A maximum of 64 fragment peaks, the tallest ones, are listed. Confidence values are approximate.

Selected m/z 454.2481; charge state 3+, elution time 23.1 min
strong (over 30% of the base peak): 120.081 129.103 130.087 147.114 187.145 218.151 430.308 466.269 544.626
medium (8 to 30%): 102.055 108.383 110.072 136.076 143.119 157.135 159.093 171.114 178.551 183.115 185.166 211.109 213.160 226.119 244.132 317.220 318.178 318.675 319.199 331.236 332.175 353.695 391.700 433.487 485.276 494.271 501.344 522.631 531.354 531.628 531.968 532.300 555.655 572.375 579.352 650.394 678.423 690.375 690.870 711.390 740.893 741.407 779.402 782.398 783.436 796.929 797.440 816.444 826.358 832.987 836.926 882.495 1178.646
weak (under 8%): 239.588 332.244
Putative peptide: AKHWGMAIFTAK
P(correct): 0.99
Elemental formula: C64H97N17O14S
Theoretical neutral mass: 1359.7122 Da
Mass error: +7.6 ppm
Backbone bonds with an ion: 6 of 11
Peak annotations:
  110.072 H immonium
  120.081 F immonium
  129.103 y1-H2O
  130.087 y1-NH3
  147.114 y1
  159.093 W immonium
  183.115 b2-NH3
  218.151 y2
  319.199 y3
  466.269 y4
  579.352 y5
  650.394 y6

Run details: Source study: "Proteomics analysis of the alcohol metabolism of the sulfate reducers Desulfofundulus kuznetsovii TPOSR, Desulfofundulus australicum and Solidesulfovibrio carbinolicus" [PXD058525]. Conditions of this sample: material: cells; genotype: wild type; treatment: electron donor: ethanol; dose: 20 mM; medium: sulfate basal medium with cobalt and vitamin B12; time: mid-exponential phase. Enzyme used for proteolysis: trypsin. Data were collected with HCD fragmentation on Orbitrap Exploris 480.